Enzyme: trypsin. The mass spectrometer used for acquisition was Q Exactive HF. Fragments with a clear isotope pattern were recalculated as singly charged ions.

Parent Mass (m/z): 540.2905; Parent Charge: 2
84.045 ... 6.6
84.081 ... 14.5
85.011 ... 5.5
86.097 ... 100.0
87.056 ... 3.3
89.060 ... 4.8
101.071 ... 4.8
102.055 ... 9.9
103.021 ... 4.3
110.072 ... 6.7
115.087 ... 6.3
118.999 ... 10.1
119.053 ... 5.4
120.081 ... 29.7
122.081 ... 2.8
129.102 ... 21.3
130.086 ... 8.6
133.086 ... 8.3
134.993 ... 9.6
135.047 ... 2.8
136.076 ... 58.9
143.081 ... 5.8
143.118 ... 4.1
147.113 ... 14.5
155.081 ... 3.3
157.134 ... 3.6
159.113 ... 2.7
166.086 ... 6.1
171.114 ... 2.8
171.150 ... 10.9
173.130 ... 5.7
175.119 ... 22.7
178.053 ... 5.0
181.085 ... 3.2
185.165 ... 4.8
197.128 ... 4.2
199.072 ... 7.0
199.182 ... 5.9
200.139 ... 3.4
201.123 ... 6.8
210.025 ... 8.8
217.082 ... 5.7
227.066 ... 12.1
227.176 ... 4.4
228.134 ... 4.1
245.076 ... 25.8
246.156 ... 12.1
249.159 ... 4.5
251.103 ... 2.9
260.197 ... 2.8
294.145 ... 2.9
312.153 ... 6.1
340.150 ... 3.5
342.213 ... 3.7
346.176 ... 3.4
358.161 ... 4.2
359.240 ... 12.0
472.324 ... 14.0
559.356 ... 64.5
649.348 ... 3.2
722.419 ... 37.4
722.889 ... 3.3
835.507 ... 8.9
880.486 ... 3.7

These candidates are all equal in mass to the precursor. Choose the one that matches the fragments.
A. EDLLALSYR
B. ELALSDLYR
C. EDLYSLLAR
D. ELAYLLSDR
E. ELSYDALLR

C
The b and y ion matches total 5 for A, 1 for B, 9 for C, 1 for D and 2 for E.

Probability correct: 0.99
Assigned peaks: 84.045 imm(E-H2O), 86.097 imm(L/I), 102.055 a1, 136.076 imm(Y), 173.130 int SL-CO, 175.119 y1, 199.182 int LL-CO, 201.123 int SL, 217.082 a2, 227.066 b2-H2O, 227.176 int LL, 245.076 b2, 246.156 y2, 251.103 int YS, 340.150 b3-H2O, 342.213 y3-NH3, 358.161 b3, 359.240 y3, 472.324 y4, 559.356 y5, 722.419 y6, 835.507 y7